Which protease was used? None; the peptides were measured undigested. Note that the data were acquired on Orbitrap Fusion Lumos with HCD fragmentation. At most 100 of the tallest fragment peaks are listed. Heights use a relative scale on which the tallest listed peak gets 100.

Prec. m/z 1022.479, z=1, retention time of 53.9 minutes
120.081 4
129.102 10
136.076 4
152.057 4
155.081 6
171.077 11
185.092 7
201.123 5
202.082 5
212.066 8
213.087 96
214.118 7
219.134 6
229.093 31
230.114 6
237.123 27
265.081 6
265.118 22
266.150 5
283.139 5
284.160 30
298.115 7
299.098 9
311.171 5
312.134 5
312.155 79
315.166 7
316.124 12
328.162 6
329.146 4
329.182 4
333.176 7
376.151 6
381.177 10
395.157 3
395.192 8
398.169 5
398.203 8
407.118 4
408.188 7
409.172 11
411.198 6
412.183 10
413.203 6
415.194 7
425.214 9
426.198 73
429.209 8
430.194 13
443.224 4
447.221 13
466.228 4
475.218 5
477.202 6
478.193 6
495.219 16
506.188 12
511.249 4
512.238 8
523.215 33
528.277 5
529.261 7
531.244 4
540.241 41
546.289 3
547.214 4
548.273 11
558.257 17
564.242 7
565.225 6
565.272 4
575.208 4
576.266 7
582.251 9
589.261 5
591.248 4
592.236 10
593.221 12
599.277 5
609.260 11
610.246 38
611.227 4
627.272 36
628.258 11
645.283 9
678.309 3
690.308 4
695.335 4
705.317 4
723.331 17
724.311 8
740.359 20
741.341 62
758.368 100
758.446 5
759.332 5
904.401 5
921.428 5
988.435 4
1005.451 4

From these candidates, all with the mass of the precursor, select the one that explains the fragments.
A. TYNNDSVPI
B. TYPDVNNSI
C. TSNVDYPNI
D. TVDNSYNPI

Answer: B

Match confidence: 0.99
Fragment matches:
  136.076 Imm-Y
  201.123 y2-H2O
  219.134 y2
  237.123 a2
  265.118 b2
  298.115 int NNS-H2O
  312.155 int PDV
  315.166 y3-H2O
  316.124 int NNS
  328.162 int VNN
  329.146 int DVN
  333.176 y3
  376.151 int YPD
  415.194 int VNNS
  426.198 int PDVN
  429.209 y4-H2O
  430.194 y4-NH3
  447.221 y4
  475.218 int YPDV
  477.202 b4
  528.277 y5-H2O
  529.261 y5-NH3
  540.241 int PDVNN
  546.289 y5
  548.273 a5
  558.257 b5-H2O
  576.266 b5
  627.272 int PDVNNS
  690.308 b6
  740.359 y7-H2O
  741.341 y7-NH3
  758.368 y7
  904.401 y8-NH3
  921.428 y8
  1005.451 parent-NH3